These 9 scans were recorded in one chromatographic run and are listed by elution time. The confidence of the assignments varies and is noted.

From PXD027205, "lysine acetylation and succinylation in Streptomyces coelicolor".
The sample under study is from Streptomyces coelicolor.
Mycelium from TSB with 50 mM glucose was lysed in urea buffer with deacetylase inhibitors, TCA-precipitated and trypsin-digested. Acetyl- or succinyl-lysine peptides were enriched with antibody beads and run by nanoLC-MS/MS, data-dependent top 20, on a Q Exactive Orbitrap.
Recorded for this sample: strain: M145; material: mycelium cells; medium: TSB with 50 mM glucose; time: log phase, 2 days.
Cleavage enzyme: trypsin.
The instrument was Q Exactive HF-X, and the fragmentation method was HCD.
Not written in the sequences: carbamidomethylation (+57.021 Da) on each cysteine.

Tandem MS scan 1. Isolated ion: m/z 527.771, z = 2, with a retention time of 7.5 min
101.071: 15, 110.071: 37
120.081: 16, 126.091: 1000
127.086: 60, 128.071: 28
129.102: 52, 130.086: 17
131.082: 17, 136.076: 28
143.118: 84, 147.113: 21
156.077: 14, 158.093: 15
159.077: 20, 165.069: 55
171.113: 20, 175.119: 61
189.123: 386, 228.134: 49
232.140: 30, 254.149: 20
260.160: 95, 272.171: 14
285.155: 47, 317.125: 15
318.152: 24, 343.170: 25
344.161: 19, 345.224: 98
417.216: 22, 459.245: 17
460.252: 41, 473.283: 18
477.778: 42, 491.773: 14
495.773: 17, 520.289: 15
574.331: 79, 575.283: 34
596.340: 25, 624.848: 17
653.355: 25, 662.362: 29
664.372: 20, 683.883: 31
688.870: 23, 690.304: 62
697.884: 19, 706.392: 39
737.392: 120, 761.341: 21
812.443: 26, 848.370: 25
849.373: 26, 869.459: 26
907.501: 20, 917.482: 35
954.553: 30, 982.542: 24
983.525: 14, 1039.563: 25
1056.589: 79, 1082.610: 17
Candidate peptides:
- M(ox)K(ac)YTQLGR, probable, 90%
PTMs: oxidation on M1 and acetylation on K2 | Calculated monoisotopic mass: 1053.5277 Da
Fragment annotation: [(126.091, "immonium K(ac)-NH3"), (737.392, "y6"), (345.224, "y3"), (143.118, "immonium K(ac)"), (574.331, "y5"), (175.119, "y1"), (232.140, "y2"), (136.076, "immonium Y"), (318.152, "b2"), (417.216, "b3-CH4SO"), (907.501, "y7"), (254.149, "b2-CH4SO"), (473.283, "y4"), (495.773, "parent-CH4SO 2+"), (101.071, "immonium Q"), (158.093, "y1-NH3")]

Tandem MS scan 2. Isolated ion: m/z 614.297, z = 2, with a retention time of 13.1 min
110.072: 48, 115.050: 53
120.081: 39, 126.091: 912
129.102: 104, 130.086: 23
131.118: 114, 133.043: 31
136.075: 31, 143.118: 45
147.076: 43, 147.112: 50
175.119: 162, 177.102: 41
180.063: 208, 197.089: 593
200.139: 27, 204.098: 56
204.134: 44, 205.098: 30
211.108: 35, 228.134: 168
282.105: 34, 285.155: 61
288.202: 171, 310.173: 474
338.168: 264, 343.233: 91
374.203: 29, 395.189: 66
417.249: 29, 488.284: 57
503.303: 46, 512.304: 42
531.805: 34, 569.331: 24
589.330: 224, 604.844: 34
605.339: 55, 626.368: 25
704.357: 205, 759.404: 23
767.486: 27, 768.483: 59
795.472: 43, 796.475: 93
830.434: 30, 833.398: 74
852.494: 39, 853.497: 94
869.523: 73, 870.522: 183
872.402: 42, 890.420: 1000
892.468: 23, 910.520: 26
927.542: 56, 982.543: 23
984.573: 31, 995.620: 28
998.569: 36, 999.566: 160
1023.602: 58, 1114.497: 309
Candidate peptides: unassigned

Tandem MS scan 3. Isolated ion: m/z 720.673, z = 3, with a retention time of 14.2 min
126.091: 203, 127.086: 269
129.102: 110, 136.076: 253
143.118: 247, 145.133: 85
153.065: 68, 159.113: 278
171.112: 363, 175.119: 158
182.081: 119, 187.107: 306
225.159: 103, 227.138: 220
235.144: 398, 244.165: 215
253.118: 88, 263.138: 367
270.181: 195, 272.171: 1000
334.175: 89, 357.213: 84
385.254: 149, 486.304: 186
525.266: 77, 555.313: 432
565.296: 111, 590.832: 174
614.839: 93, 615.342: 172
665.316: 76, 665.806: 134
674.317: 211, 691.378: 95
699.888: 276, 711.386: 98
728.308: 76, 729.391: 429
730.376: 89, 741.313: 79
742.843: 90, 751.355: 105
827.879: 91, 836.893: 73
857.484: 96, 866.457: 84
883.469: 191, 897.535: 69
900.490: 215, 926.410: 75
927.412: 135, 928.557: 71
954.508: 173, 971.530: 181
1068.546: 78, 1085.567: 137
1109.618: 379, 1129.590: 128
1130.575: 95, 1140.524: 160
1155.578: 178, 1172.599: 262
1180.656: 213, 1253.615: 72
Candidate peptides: no reliable match

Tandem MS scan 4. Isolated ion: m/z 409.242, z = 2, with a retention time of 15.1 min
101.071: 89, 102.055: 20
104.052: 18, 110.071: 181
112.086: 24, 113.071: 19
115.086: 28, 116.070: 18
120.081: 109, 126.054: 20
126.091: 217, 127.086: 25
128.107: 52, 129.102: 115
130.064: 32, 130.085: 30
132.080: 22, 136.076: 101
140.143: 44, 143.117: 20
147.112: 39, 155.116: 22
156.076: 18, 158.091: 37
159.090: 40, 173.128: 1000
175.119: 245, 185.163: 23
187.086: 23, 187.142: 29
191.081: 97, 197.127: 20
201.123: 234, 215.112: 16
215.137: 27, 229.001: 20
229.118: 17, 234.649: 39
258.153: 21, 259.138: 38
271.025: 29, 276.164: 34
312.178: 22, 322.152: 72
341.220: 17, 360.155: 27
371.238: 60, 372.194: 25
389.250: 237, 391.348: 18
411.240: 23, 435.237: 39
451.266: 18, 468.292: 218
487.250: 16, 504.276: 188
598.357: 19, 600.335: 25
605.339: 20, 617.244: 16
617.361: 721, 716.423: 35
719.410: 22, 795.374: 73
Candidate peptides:
- TVLDLTR, secure, 98%
PTMs: none | Calculated monoisotopic mass: 816.4705 Da
Fragment annotation: [(173.128, "a2"), (617.361, "y5"), (175.119, "y1"), (389.250, "y3"), (201.123, "b2"), (504.276, "y4"), (371.238, "y3-H2O"), (259.138, "y2-NH3"), (158.091, "y1-NH3"), (716.423, "y6"), (276.164, "y2"), (187.142, "int. LT-CO"), (215.137, "int. LT"), (600.335, "y5-NH3"), (112.086, "immonium R-NH3"), (258.153, "y2-H2O"), (197.127, "int. LT-H2O"), (229.118, "int. LD"), (487.250, "y4-NH3")]

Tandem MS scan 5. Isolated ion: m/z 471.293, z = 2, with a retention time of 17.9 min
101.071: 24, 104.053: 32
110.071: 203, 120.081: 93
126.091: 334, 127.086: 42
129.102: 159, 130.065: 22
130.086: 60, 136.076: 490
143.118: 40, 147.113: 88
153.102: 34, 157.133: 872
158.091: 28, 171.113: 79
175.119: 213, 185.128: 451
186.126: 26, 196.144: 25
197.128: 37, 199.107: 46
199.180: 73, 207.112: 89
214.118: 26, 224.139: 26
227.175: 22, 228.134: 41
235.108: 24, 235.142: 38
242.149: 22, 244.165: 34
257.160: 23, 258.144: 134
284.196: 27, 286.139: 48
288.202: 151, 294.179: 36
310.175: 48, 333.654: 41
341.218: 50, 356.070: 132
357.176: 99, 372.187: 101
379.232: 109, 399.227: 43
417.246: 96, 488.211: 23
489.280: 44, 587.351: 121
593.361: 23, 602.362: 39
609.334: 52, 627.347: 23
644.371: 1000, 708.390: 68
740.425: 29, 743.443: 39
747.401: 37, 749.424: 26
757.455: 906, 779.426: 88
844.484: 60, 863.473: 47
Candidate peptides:
- ALLGK(ac)EIR, secure, 98%
PTMs: acetylation on K5 | Calculated monoisotopic mass: 940.5706 Da
Fragment annotation: [(644.371, "y5"), (757.455, "y6"), (157.133, "a2"), (185.128, "b2"), (126.091, "immonium K(ac)-NH3"), (175.119, "y1"), (288.202, "y2"), (587.351, "y4"), (379.232, "y6 2+"), (357.176, "int. GK(ac)E"), (417.246, "y3"), (171.113, "int. LG"), (199.180, "int. LL-CO"), (341.218, "int. LGK(ac)"), (228.134, "int. GK(ac)"), (143.118, "immonium K(ac)"), (294.179, "y4 2+"), (740.425, "y6-NH3"), (158.091, "y1-NH3"), (284.196, "int. LLG"), (627.347, "y5-NH3"), (227.175, "int. LL")]

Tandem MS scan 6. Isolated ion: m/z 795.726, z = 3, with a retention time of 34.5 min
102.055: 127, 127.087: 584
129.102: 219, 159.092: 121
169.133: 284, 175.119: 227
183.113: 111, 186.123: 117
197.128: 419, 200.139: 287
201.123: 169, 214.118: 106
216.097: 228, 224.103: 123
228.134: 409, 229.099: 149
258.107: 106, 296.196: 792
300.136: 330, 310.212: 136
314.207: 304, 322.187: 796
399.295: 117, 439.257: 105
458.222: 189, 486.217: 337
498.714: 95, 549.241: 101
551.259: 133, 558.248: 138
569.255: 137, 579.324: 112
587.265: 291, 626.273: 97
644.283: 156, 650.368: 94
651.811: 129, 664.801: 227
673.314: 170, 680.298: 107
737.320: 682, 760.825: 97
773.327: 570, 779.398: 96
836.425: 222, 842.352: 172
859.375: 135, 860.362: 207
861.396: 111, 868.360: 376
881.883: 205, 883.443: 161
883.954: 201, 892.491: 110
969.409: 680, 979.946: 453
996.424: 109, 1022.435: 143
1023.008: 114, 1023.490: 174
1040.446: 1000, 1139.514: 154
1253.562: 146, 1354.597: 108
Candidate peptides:
- LSLIPVIEGEAGDDDK(ac)KDDADK, uncertain, 40%
- LSLIPVIEGEAGDDDKK(ac)DDADK, outside chance, 15%
Fragment annotation under the best match: [(296.196, "b3-H2O"), (979.946, "y18 2+"), (314.207, "b3"), (129.102, "y1-H2O"), (881.883, "y16 2+"), (673.314, "y6-H2O"), (201.123, "b2"), (102.055, "immonium E"), (183.113, "b2-H2O"), (760.825, "y14 2+")]

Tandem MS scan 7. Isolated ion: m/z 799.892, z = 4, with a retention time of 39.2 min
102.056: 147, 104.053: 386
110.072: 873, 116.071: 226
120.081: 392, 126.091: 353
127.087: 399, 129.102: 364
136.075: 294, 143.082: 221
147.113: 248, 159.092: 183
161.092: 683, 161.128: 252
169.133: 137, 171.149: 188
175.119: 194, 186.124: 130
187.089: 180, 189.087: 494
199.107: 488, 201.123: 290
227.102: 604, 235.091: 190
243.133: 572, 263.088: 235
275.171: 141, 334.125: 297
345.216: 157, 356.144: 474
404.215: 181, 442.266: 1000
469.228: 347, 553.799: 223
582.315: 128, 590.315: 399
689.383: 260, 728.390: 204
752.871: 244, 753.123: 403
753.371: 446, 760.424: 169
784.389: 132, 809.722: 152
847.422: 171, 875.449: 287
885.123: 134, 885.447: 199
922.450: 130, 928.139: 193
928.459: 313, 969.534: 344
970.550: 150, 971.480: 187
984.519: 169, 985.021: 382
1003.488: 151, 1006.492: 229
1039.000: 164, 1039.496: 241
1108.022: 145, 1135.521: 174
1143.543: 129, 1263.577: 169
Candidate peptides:
- TSPEELIAAAHSSCFSMALSHGLAGAGTPPTK, probable, 90%
PTMs: only the fixed ones | Calculated monoisotopic mass: 3195.5329 Da
Fragment annotation: [(442.266, "y4"), (110.072, "immonium H"), (161.092, "a2"), (189.087, "b2"), (356.144, "int. PEE"), (753.371, "y30 4+ 13C2"), (753.123, "y30 4+ 13C"), (120.081, "immonium F"), (104.053, "immonium M"), (129.102, "y1-H2O"), (469.228, "int. PEEL"), (969.534, "y11"), (689.383, "y15 2+"), (147.113, "y1"), (752.871, "y30 4+"), (1039.496, "y21 2+ 13C"), (116.071, "y2-NH3 2+"), (553.799, "y12 2+"), (728.390, "y8"), (928.139, "y28 3+"), (847.422, "y26 3+"), (1263.577, "b25 2+"), (1039.000, "y21 2+"), (345.216, "y3"), (809.722, "y25 3+"), (1003.488, "y30 3+"), (102.056, "immonium E"), (885.123, "y27 3+"), (582.315, "y6-H2O")]

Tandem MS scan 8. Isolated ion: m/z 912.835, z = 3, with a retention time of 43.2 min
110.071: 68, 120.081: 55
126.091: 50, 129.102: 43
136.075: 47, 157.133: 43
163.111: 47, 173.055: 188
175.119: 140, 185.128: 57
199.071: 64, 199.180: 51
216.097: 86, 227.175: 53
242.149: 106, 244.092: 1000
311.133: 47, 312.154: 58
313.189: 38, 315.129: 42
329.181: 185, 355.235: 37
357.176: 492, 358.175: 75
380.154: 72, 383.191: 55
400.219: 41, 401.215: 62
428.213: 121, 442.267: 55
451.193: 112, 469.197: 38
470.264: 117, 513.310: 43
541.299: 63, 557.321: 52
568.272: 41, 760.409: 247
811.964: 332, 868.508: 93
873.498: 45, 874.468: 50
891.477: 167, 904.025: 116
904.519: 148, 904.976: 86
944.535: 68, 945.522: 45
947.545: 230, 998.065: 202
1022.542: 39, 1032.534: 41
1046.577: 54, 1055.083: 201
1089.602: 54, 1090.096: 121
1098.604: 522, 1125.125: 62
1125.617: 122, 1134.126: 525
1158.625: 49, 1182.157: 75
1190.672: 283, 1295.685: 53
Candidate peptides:
- DGAILASNTSAIPITK(ac)IAAVTERPER, secure, 99%
PTMs: acetylation on K16 | Calculated monoisotopic mass: 2735.4818 Da
Fragment annotation: [(244.092, "b3"), (1134.126, "y21 2+"), (1098.604, "y20 2+"), (357.176, "b4"), (811.964, "y14 2+"), (1190.672, "y22 2+"), (947.545, "y17 2+"), (998.065, "y18 2+"), (1055.083, "y19 2+"), (173.055, "b2"), (329.181, "a4"), (904.519, "y16 2+ 13C"), (175.119, "y1"), (1125.617, "y21-NH3 2+"), (1090.096, "y20-NH3 2+"), (470.264, "b5"), (904.025, "y16 2+"), (242.149, "int. GAI"), (868.508, "y15 2+"), (216.097, "a3"), (1182.157, "y22-NH3 2+"), (541.299, "b6"), (401.215, "y3"), (1125.125, "y21-H2O 2+"), (185.128, "int. AI"), (442.267, "a5"), (1046.577, "y19-NH3 2+"), (1089.602, "y20-H2O 2+"), (227.175, "int. IL"), (557.321, "y4"), (199.180, "int. IL-CO"), (126.091, "immonium K(ac)-NH3"), (157.133, "int. AI-CO"), (355.235, "int. K(ac)IA")]

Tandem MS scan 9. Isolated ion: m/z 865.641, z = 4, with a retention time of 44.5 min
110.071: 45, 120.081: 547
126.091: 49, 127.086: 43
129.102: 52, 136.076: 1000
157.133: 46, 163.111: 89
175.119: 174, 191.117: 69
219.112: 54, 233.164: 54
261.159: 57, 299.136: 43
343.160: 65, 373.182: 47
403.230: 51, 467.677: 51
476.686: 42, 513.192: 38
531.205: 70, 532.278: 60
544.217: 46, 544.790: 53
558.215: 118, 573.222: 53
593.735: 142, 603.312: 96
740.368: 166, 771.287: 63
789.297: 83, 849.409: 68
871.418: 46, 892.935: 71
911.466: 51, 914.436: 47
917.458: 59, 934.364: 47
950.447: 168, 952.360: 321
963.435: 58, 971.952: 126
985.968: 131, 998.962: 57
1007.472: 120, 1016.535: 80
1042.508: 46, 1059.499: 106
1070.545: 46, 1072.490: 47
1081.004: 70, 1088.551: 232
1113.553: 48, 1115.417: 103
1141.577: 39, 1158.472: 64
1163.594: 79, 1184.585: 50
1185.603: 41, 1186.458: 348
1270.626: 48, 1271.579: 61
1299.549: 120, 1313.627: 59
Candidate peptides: no reliable match